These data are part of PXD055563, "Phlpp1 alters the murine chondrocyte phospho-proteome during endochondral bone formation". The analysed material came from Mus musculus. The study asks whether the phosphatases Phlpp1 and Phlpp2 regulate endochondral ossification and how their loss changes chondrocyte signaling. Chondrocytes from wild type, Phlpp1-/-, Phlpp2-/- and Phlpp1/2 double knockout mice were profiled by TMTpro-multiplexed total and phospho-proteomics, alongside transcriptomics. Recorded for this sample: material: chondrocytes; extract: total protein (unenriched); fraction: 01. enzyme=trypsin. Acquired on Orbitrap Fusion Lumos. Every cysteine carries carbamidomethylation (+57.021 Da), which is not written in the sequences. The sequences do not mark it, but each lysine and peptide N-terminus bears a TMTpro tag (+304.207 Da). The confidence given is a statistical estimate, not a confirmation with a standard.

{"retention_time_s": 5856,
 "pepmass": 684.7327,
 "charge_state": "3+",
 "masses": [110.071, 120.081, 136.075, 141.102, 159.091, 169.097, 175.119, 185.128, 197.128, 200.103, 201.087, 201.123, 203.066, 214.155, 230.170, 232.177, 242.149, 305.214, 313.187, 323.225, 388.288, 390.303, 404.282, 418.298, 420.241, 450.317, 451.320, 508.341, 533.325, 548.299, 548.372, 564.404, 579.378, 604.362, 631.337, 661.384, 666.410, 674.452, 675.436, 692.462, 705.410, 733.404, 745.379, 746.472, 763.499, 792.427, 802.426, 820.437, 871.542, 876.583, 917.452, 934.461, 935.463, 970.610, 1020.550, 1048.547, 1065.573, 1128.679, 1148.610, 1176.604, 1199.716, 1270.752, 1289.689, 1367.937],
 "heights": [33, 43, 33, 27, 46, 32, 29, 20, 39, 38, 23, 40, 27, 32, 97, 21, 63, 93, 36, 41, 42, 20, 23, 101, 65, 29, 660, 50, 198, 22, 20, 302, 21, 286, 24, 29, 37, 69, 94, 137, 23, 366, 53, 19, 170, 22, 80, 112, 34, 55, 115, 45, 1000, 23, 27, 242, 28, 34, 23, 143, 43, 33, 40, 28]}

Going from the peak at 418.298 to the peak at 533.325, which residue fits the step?
For a gap of 115.027, the match is aspartate (D), with residue mass 115.027.

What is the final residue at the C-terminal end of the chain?
K (lysine).

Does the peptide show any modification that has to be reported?
No, none to report.

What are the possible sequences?
1. LDAESDLQLAQIK | 0.99

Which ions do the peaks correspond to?
ion	m/z
internal LA	185.128
internal AQ	200.103
internal AE	201.087
internal SD	203.066
internal LQ-CO	214.155
internal LQ	242.149
intact tag	305.214
internal QLA	313.187
a1	390.303
b1	418.298
y1	451.320
b2	533.325
y2	564.404
b3	604.362
y3-H2O	674.452
y3-NH3	675.436
y3	692.462
a4	705.410
b4	733.404
y4-NH3	746.472
y4	763.499
b5-H2O	802.426
b5	820.437
y5	876.583
b6-H2O	917.452
b6	935.463
a7	1020.550
b7	1048.547
a8	1148.610
b8	1176.604
b9	1289.689

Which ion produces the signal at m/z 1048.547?
The annotation at m/z 1048.547 is b7, which stands for the first 7 residues (LDAESDL), charge 1+.

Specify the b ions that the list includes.
b1, b2, b3, b4, b5, b6, b7, b8 and b9.

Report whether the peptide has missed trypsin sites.
No, none.

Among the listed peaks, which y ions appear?
y1, y2, y3, y4 and y5.